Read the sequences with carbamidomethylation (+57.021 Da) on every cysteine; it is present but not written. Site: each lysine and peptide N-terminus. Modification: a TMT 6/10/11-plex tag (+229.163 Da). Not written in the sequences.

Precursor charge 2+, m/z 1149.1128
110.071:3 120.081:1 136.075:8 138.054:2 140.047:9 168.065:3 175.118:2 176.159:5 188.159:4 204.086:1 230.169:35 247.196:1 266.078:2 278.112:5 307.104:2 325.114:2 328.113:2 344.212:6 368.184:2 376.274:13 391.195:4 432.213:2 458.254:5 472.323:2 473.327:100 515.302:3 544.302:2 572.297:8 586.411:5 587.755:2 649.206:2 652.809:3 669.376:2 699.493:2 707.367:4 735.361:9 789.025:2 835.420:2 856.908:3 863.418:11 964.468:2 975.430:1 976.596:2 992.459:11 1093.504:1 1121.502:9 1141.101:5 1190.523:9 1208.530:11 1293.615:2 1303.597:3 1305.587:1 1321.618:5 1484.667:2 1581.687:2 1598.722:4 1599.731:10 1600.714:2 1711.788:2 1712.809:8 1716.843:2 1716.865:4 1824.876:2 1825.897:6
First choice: NNNYQEESIYNLIPK [99%]
Modified residues: only the fixed ones; Chemical formula: C97[13C]8H163N23[15N]2O32; Theoretical neutral mass: 2296.2105 Da; Precursor error: +0.2 ppm; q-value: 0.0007; Protein match: Enkurin domain-containing protein (NEMVEDRAFT_v1g164783, A7S040); Position in protein: 9-23
Explained peaks:
136.075,imm Y
230.169,whole tag
278.112,int(NY)
344.212,b1
376.274,y1
391.195,int(IYN)
458.254,b2
473.327,y2
544.302,a3
572.297,b3
586.411,y3
699.493,y4
707.367,a4
735.361,b4
835.420,a5
863.418,b5
964.468,a6
975.430,b6-NH3
976.596,y6
992.459,b6
1093.504,a7
1121.502,b7
1190.523,b8-H2O
1208.530,b8
1293.615,a9
1303.597,b9-H2O
1321.618,b9
1484.667,b10
1581.687,b11-NH3
1598.722,b11
1824.876,b13

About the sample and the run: Organism of origin: Nematostella vectensis. The sample: material: decellularized mesoglea (extracellular matrix). Enzymatic digestion was performed using trypsin. The peptides were measured on Q Exactive.